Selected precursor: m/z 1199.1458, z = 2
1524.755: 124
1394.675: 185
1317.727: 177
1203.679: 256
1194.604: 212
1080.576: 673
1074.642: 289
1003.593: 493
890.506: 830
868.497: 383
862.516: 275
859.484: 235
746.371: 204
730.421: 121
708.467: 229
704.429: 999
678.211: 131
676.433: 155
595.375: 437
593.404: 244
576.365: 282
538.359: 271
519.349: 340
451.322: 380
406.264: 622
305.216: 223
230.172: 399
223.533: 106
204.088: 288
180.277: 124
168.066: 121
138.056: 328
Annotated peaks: 305.22: intact tag; 406.26: b1; 451.32: y1; 519.35: b2; 538.36: y2; 576.37: b3; 595.38: y3; 676.43: a4; 704.43: b4; 708.47: y4; 862.52: a5; 868.50: y5; 890.51: b5; 1003.59: b6; 1074.64: b7; 1080.58: y7; 1194.60: y8; 1203.68: b8; 1317.73: b9; 1394.68: y10
Ranking:
- (tmtpro)-TLGQWIAENPDC(cam)LGSK(tmtpro) (high)
PTMs: a TMTpro tag on the N-terminus, carbamidomethylation on C12 and a TMTpro tag on K16
Elemental formula: C93[13C]14H171N23[15N]4O32S
Precursor mass error: +4.8 ppm
Bonds covered: 14 of 15
Taxon: Mus musculus
Precursor neutral mass: 2396.277 Da

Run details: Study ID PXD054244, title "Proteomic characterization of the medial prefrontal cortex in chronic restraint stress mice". The sample was sourced from Mus musculus. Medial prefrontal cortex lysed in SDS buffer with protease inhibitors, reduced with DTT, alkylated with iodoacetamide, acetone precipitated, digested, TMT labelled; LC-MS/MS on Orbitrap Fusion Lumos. Sample conditions: material: medial prefrontal cortex. Peptides were produced with trypsin as the protease. The spectra were recorded on Orbitrap Fusion Lumos.